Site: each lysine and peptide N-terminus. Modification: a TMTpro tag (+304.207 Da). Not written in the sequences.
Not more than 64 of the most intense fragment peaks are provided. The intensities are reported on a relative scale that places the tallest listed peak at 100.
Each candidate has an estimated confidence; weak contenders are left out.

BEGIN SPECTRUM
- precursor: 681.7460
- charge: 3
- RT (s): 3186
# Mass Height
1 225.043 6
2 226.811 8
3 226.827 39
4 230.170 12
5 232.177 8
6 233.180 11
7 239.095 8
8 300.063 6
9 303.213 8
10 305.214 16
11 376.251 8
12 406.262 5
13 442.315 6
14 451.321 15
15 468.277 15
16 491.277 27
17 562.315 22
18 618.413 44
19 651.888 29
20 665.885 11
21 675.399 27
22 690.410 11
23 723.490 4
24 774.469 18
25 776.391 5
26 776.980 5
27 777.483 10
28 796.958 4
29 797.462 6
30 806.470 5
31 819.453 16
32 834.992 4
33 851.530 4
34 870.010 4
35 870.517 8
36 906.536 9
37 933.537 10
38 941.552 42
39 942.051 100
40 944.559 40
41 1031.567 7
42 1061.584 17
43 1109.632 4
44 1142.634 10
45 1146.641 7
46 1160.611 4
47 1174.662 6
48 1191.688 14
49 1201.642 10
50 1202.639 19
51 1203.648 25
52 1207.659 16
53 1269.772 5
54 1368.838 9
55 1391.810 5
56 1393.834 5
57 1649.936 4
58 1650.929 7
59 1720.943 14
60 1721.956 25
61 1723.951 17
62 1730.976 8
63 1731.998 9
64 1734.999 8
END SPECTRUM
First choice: ADAIVQEEKK - 99%
Theoretical neutral mass: 2042.2193 Da
Intensity explained: 21%
Bond coverage: 8 of 9
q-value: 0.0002
Organism: Bdellovibrio bacteriovorus
Measured neutral mass: 2042.216 Da
Residues the ladder does not order: Q6-E7
Peaks accounted for: 491.277 (b2), 675.399 (b4), 562.315 (b3), 774.469 (b5), 305.214 (whole tag), 451.321 (y1), 777.483 (y8++ M+1), 1368.838 (y6), 376.251 (b1), 1031.567 (b7), 797.462 (b9++ M+1), 442.315 (y2++), 776.980 (y8++), 1269.772 (y5), 1160.611 (b8), 796.958 (b9++)

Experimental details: Taxonomy: Bdellovibrio bacteriovorus HD100. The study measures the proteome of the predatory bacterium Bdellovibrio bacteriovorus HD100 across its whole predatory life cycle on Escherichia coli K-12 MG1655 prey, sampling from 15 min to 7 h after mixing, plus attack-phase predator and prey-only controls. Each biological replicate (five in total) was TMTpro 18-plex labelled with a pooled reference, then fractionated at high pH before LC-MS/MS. Experimental condition: strain: HD100 and K-12 MG1655; material: cell pellet; genotype: wild type; medium: Ca/HEPES buffer. Protein cleavage by trypsin. These spectra were measured on Orbitrap Fusion Lumos.